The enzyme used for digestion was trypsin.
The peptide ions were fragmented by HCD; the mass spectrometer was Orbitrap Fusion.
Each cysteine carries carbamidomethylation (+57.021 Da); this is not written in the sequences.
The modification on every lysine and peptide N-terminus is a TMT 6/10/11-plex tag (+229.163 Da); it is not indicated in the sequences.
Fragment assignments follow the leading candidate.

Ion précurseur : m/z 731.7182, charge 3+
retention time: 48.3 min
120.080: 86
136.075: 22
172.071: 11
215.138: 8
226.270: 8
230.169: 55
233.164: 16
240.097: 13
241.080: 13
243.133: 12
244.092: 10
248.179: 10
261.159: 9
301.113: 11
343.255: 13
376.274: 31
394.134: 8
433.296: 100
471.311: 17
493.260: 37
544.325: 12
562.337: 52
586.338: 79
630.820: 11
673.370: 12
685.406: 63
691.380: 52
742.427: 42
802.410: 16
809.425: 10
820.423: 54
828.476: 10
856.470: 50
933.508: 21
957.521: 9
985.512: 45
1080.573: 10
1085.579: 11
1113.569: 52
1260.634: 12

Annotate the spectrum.
120.080: Imm-F, 172.071: int(GN), 215.138: int(LE-CO), 230.169: tag ion, 233.164: int(FL-CO), 243.133: int(LE), 244.092: int(QD), 261.159: int(FL), 301.113: int(GNE), 343.255: b1, 376.274: y1, 433.296: y2, 471.311: b2, 544.325: y3-H2O, 562.337: y3, 586.338: b3, 673.370: y4-H2O, 685.406: b4, 691.380: y4, 742.427: b5, 802.410: y5-H2O, 820.423: y5, 828.476: a6, 856.470: b6, 933.508: y6, 957.521: a7, 985.512: b7, 1080.573: y7, 1085.579: a8, 1113.569: b8, 1260.634: b9

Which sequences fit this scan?
LQDVGNEQFLEEEGK - 0.99